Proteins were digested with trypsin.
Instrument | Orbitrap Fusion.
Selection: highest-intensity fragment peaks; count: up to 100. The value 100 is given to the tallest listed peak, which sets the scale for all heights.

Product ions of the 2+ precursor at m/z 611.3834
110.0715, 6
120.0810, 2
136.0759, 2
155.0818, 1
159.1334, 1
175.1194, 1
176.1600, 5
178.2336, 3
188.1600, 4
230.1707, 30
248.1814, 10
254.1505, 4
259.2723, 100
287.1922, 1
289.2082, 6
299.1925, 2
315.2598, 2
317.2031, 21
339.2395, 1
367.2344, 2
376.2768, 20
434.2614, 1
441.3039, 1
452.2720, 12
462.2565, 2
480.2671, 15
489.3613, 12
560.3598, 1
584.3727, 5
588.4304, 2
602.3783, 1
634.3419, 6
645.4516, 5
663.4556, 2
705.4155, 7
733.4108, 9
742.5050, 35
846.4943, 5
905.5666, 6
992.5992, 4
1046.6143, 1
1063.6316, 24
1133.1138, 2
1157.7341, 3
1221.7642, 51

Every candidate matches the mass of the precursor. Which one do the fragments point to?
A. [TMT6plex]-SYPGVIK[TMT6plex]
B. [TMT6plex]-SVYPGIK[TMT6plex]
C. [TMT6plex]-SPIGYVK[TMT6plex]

The answer is A.

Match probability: 0.99
Annotated peaks:
ion	m/z
imm. Y	136.0759
intact tag	230.1707
internal PGV	254.1505
a_1	289.2082
b_1	317.2031
internal PGVI	367.2344
y_1	376.2768
a_2	452.2720
b_2-18	462.2565
b_2	480.2671
y_2	489.3613
y_3	588.4304
precursor-18(2+)	602.3783
b_4	634.3419
y_4	645.4516
a_5	705.4155
b_5	733.4108
y_5	742.5050
b_6	846.4943
y_6	905.5666
precursor	1221.7642